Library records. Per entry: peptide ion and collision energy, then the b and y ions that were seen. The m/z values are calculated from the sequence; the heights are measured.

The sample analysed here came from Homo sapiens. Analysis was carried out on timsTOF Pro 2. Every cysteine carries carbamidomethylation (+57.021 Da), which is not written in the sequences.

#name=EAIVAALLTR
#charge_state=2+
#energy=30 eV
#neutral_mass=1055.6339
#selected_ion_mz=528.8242
| Mass | RA | Annotation |
| :-: | :-: | :-: |
| 314.171 | 62 | b3 |
| 389.251 | 34 | y3 |
| 502.335 | 48 | y4 |
| 555.314 | 24 | b6 |
| 573.372 | 52 | y5 |
| 644.409 | 100 | y6 |
| 743.477 | 50 | y7 |
| 856.561 | 22 | y8 |
END

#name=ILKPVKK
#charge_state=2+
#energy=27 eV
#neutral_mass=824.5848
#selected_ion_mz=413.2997
| Mass | RA | Annotation |
| :-: | :-: | :-: |
| 275.208 | 39 | y2 |
| 374.276 | 11 | y3 |
| 471.329 | 100 | y4 |
| 599.424 | 47 | y5 |
| 712.508 | 10 | y6 |
END

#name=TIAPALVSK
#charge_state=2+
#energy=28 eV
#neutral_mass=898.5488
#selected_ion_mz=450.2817
| Mass | RA | Annotation |
| :-: | :-: | :-: |
| 215.139 | 9 | b2 |
| 234.145 | 7 | y2 |
| 286.176 | 7 | b3 |
| 333.213 | 28 | y3 |
| 383.229 | 5 | b4 |
| 446.297 | 23 | y4 |
| 454.266 | 5 | b5 |
| 517.334 | 23 | y5 |
| 614.387 | 59 | y6 |
| 685.424 | 100 | y7 |
| 798.508 | 13 | y8 |
END

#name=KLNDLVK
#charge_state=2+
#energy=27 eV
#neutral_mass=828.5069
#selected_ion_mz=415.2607
| Mass | RA | Annotation |
| :-: | :-: | :-: |
| 242.186 | 67 | b2 |
| 246.181 | 67 | y2 |
| 356.229 | 11 | b3 |
| 359.265 | 100 | y3 |
| 471.256 | 83 | b4 |
| 474.292 | 74 | y4 |
| 584.340 | 33 | b5 |
| 588.335 | 68 | y5 |
| 683.409 | 94 | b6 |
| 701.419 | 23 | y6 |
END

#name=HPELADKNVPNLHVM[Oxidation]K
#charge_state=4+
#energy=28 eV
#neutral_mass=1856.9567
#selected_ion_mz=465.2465
| Mass | RA | Annotation |
| :-: | :-: | :-: |
| 235.119 | 79 | b2 |
| 294.148 | 60 | y2 |
| 477.246 | 53 | b4 |
| 548.283 | 100 | b5 |
| 663.310 | 93 | b6 |
| 757.403 | 67 | y6 |
| 854.455 | 36 | y7 |
| 905.448 | 91 | b8 |
END

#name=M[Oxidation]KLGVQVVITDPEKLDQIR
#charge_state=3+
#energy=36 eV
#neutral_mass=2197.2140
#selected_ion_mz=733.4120
| Mass | RA | Annotation |
| :-: | :-: | :-: |
| 276.138 | 44 | b2 |
| 337.189 | 64 | b6 2+ |
| 386.723 | 58 | b7 2+ |
| 386.737 | 30 | y6 2+ |
| 389.222 | 28 | b3 |
| 416.262 | 31 | y3 |
| 436.257 | 15 | b8 2+ |
| 492.799 | 44 | b9 2+ |
| 499.785 | 100 | y8 2+ |
| 531.289 | 19 | y4 |
| 543.323 | 34 | b10 2+ |
| 545.312 | 16 | b5 |
| 557.299 | 55 | y9 2+ |
| 607.822 | 38 | y10 2+ |
| 644.373 | 28 | y5 |
| 664.364 | 25 | y11 2+ |
| 673.370 | 16 | b6 |
| 713.884 | 23 | b13 2+ |
| 713.899 | 37 | y12 2+ |
| 763.433 | 12 | y13 2+ |
| 772.439 | 27 | b7 |
| 772.468 | 14 | y6 |
| 827.462 | 46 | y14 2+ |
| 871.507 | 13 | b8 |
| 891.987 | 7 | b16 2+ |
| 901.510 | 31 | y7 |
| 905.507 | 7 | y16 2+ |
| 962.049 | 59 | y17 2+ |
| 984.591 | 10 | b9 |
| 998.563 | 19 | y8 |
| 1085.639 | 14 | b10 |
| 1113.590 | 33 | y9 |
| 1200.666 | 14 | b11 |
| 1214.638 | 28 | y10 |
| 1327.722 | 16 | y11 |
| 1426.761 | 13 | b13 |
| 1426.790 | 31 | y12 |
END

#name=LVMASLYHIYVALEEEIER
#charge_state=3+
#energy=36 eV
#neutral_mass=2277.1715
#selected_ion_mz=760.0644
| Mass | RA | Annotation |
| :-: | :-: | :-: |
| 304.162 | 69 | y2 |
| 546.288 | 44 | y4 |
| 675.331 | 100 | y5 |
| 750.888 | 78 | y12 2+ |
| 804.373 | 80 | y6 |
| 917.457 | 22 | y7 |
| 931.474 | 18 | b16 2+ |
| 967.997 | 42 | y16 2+ |
| 988.495 | 38 | y8 |
| 1033.517 | 24 | y17 2+ |
| 1083.051 | 40 | y18 2+ |
| 1087.563 | 44 | y9 |
| 1191.623 | 36 | b10 |
| 1250.626 | 44 | y10 |
| 1363.710 | 40 | y11 |
END

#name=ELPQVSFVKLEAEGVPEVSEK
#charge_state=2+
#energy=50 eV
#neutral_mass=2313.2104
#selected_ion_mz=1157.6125
| Mass | RA | Annotation |
| :-: | :-: | :-: |
| 363.187 | 19 | y3 |
| 688.351 | 16 | y6 |
| 801.414 | 97 | b7 |
| 900.483 | 16 | b8 |
| 1028.578 | 52 | b9 |
| 1044.521 | 100 | y10 |
| 1270.704 | 34 | b11 |
| 1286.647 | 18 | y12 |
| 1414.742 | 34 | y13 |
END

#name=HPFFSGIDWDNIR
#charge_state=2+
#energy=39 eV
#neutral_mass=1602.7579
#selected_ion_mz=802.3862
| Mass | RA | Annotation |
| :-: | :-: | :-: |
| 235.119 | 55 | b2 |
| 288.203 | 27 | y2 |
| 402.246 | 41 | y3 |
| 616.288 | 47 | b5 |
| 703.352 | 34 | y5 |
| 786.393 | 81 | b7 |
| 818.379 | 100 | y6 |
| 988.485 | 21 | y8 |
| 1075.517 | 26 | y9 |
| 1222.585 | 56 | y10 |
| 1369.654 | 23 | y11 |
| 1466.706 | 55 | y12 |
END

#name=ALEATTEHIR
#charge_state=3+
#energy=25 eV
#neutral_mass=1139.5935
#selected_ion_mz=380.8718
| Mass | RA | Annotation |
| :-: | :-: | :-: |
| 328.180 | 100 | y5 2+ |
| 414.222 | 41 | y7 2+ |
| 425.262 | 17 | y3 |
| 554.305 | 16 | y4 |
| 655.352 | 36 | y5 |
| 756.400 | 17 | y6 |
| 827.437 | 17 | y7 |
END